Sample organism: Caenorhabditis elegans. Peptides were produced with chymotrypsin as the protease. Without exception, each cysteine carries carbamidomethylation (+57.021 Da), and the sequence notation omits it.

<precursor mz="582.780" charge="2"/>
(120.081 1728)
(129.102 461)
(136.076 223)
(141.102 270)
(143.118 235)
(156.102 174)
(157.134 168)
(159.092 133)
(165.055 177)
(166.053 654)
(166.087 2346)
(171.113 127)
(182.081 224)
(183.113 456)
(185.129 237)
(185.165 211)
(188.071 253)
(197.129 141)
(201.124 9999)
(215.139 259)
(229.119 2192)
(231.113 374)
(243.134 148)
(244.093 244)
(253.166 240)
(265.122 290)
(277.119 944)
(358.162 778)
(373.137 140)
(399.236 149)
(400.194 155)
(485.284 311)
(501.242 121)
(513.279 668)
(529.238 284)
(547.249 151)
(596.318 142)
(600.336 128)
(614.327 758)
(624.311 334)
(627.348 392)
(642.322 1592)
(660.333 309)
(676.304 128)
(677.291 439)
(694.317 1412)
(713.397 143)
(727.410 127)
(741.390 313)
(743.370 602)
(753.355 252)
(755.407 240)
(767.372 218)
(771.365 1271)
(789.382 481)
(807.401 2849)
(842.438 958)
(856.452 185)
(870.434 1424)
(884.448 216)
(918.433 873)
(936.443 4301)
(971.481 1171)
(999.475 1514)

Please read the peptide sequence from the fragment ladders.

The neutral mass of the precursor (m/z 582.780, 2+) is 1163.545 Da.

The y-ion series, read from the C-terminus, with a start of 19.018 (water plus a proton):
y1 166.087: +147.069 = F
y(n) 694.317: +528.230 = residues left unassigned
y(n) 807.401: +113.084 = L/I
y(n) 936.443: +129.042 = E
Subtract the last y ion from the whole peptide (MH+): 228.11 = a gap that fits D + L/I, or E + V, or M + P (order open)

From the N-terminus, the b series, with one proton (1.007) as its origin:
b2 229.119: +228.112 = a gap that fits D + L/I, or E + V, or M + P (order open)
b3 358.162: +129.043 = E
b5 627.348: +269.186 = a gap that fits L/I + R (order open)
b6 741.390: +114.042 = N
b7 870.434: +129.044 = E
b8 999.475: +129.041 = E
From the final b ion to the full peptide (MH+, water subtracted): 147.07 = F

Joining the ladders at b 627.348 and y 694.317: 156.11 = R

Sequence with mass gaps: [228.112 Da]ELRNEEF. Each L may be isoleucine.

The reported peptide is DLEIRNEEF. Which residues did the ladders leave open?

Gap 228.112 -> DL (228.111)
The peptide's calculated mass is 1163.546 Da.

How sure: 99%
Annotated peaks: Imm-F = 120.081, y1 = 166.087, a2 = 201.124, int(LE-CO) = 215.139, b2 = 229.119, int(LE) = 243.134, int(NE) = 244.093, y2-H2O = 277.119, b3 = 358.162, int(NEE) = 373.137, int(EIR) = 399.236, int(RNE) = 400.194, int(EIRN) = 513.279, int(RNEE) = 529.238, b5 = 627.348, y5-H2O = 676.304, y5-NH3 = 677.291, y5 = 694.317, a6 = 713.397, b6 = 741.390, y6 = 807.401, a7 = 842.438, b7 = 870.434, y7-H2O = 918.433, y7 = 936.443, a8 = 971.481, b8 = 999.475